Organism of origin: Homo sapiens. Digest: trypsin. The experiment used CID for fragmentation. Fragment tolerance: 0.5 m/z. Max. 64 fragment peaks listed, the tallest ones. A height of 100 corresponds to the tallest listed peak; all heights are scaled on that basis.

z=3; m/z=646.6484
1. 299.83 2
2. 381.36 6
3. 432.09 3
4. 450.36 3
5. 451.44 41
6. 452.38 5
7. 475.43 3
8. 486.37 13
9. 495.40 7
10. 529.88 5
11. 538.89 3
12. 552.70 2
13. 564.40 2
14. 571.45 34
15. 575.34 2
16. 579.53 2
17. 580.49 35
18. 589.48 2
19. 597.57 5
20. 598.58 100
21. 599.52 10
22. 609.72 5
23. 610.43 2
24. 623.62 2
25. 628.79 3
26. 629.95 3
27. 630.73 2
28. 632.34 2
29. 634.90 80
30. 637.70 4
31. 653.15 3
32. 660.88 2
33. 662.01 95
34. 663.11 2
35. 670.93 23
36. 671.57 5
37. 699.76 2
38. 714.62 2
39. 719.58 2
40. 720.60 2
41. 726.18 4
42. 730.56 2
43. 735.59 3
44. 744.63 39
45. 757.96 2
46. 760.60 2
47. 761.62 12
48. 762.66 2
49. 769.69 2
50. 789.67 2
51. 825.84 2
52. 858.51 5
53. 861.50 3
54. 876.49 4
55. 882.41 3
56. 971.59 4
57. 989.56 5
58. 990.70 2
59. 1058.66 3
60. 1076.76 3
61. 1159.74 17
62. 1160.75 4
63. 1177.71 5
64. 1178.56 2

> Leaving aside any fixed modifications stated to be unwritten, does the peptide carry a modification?
Yep: acetylation on the N-terminus, oxidation on M1 and a TMTpro tag on K13.

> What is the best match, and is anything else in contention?
* [Acetyl]-M[Oxidation]EHFDASLSTYFK[TMTpro] (99%)

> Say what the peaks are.
y2 = 598.58 | b11-H2O++ = 662.01 | y1 = 451.44 | b12++ = 744.63 | y2-H2O or b10-H2O++ = 580.49 | b11++ = 670.93 | b10-H2O = 1159.74 | b8-H2O++ = 486.37 | y3 = 761.62 | y2 isotope = 599.52 | b8++ = 495.40 | y3++ = 381.36 | b8 = 989.56 | b10 = 1177.71 | y1 isotope = 452.38 | b10-H2O isotope = 1160.75 | b7 = 876.49 | b9++ = 538.89 | y5++ = 475.43 | y3 isotope = 762.66 | b10++ = 589.48 | b10 isotope = 1178.56 | b8 isotope = 990.70 | y2++ = 299.83